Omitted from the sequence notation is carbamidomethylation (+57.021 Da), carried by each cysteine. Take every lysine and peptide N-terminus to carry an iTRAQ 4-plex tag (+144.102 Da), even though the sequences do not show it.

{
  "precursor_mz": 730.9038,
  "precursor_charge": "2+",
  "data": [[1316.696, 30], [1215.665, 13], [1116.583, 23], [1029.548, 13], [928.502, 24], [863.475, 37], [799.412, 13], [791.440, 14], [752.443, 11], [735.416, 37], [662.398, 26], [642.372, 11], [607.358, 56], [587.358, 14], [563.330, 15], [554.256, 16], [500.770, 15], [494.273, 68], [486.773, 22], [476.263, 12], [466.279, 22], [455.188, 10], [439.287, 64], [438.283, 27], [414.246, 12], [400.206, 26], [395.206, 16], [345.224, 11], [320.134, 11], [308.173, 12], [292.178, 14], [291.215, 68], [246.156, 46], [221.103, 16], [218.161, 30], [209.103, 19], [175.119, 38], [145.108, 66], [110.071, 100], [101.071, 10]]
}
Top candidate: TVSTHEVFLQR, probability 99%
Mods: only the fixed ones
Chemical formula: C62[13C]3H105N18[15N]O19
Calculated mass: 1459.7905 Da
Precursor error: +1.7 ppm
Bonds covered: 8 of 10
Protein match: Sorting nexin-5 (Snx5, Q9D8U8)
Peak identities: Q immonium (101.071); H immonium (110.071); intact tag (145.108); y1 (175.119); a1 (218.161); b1 (246.156); b2 (345.224); b6++ (400.206); b3-H2O (414.246); internal STHE (455.188); y4 (563.330); y5 (662.398); y6 (791.440); b6 (799.412); y7 (928.502); y8 (1029.548); y9 (1116.583); y10 (1215.665)

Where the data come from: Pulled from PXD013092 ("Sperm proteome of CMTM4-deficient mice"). Sample origin: Mus musculus. Sample details: material: sperm; itraq mix: Cmtm4 knockout and wild type. The protease used was trypsin. Acquisition was done on Q Exactive.